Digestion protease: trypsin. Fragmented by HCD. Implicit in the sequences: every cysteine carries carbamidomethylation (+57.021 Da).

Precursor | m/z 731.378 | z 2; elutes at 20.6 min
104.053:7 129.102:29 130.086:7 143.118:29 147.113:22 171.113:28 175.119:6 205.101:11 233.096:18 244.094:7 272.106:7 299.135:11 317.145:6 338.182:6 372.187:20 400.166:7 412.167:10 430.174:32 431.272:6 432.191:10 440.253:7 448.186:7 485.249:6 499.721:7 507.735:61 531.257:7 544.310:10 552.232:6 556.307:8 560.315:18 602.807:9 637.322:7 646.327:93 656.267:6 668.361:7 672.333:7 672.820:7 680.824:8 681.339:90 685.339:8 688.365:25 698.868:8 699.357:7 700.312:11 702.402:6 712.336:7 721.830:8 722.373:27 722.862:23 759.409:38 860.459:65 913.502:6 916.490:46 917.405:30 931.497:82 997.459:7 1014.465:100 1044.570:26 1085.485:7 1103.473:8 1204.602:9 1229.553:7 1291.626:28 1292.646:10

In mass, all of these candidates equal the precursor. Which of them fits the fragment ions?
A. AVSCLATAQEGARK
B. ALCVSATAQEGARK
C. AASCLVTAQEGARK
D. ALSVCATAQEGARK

A = AVSCLATAQEGARK.

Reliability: near certain, 99%
Ion assignments:
  1014.47 b10-NH3
  646.33 y12 2+
  931.50 y9
  860.46 y8
  759.41 y7
  143.12 a2
  129.10 y1-H2O
  171.11 b2
  1291.63 y12
  722.37 parent-H2O 2+
  1044.57 y10
  688.37 y6
  722.86 parent-NH3 2+
  147.11 y1
  372.19 internal-ATAQ
  560.32 y5
  432.19 internal-SCLA
  1204.60 y11
  602.81 y11 2+
  685.34 b7-H2O
  531.26 b5
  400.17 b4-H2O
  637.32 y12-H2O 2+
  130.09 y1-NH3
  913.50 y9-H2O
  431.27 y4